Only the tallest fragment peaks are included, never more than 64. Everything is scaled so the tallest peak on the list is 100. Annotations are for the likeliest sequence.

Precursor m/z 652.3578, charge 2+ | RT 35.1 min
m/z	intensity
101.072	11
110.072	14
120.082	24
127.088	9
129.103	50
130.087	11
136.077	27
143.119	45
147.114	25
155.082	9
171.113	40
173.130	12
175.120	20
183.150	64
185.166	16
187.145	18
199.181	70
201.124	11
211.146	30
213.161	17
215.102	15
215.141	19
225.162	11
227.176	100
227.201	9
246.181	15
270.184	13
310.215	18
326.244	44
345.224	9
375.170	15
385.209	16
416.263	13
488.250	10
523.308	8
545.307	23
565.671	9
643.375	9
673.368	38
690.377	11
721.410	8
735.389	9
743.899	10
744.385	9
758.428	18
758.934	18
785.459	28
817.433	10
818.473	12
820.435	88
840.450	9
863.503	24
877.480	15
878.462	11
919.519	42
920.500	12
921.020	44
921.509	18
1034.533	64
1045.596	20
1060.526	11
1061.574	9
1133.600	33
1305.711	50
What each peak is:
175.120 y(1) +R
345.224 y(3) +GL
416.263 y(4) +A
545.307 y(5) +E
673.368 y(6) +Q
820.435 y(7) +F
1034.533 y(9) +DV
1133.600 y(10) +V
171.113 b(2) +GI
270.184 b(3) +V
385.209 b(4) +D
143.119 a(2)
101.072 Q immonium
120.082 F immonium
Candidate: GIVDVFQEAGLR [very high, 99%]
Modifications: none
Calculated monoisotopic mass: 1302.6932 Da
Precursor mass error: +6.0 ppm
Share of listed intensity explained: 29%
Cleavages seen: 9 of 11
Source protein: Phosphoribosylamine--glycine ligase (purD, A0A8S0WN31)
Residues: 77-88
Species: Acididesulfobacillus acetoxydans
Order not fixed by the main ion series: G1-I2, G10-L11

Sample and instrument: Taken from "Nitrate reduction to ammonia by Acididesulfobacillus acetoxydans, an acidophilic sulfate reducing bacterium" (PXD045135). Source organism: Acididesulfobacillus acetoxydans. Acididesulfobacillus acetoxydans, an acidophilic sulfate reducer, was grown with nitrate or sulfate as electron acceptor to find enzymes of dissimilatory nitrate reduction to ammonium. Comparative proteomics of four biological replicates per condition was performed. Conditions of this sample: strain: DSM 29876; material: cells; medium: anoxic basal medium with glycerol and yeast extract; time: mid-exponential phase; treatment: nitrate as electron acceptor (20 mM nitrate). Digestion: trypsin. Setup: Orbitrap Exploris 480, HCD.